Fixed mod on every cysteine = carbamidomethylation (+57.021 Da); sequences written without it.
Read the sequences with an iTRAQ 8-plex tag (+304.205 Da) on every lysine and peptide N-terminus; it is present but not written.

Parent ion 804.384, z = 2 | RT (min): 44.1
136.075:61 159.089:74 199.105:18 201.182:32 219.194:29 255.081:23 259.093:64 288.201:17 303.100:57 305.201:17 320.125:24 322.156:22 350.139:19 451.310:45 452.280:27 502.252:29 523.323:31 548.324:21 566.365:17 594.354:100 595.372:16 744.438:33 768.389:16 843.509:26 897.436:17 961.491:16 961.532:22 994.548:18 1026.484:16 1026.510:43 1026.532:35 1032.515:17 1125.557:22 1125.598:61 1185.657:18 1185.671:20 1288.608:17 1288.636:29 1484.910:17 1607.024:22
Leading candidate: FAAPYDGVYWD
Probability: 99%
Also possible: none found
Formula: C71[13C]7H102N15[15N]O21; Intensity explained: 39%; Cleavages seen: 6 of 10; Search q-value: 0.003; Specificity: one end was not made by the enzyme
What each peak is:
ion	m/z
y2	320.125
b1	452.280
b2	523.323
b3	594.354
b7	1026.510
b8	1125.598
b9	1288.636
a3	566.365
Imm-Y	136.075
Imm-W	159.089

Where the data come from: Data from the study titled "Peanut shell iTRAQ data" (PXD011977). The material is from Arachis hypogaea. The peptides result from digestion with trypsin. Tandem mass spectra were obtained on TripleTOF 5600.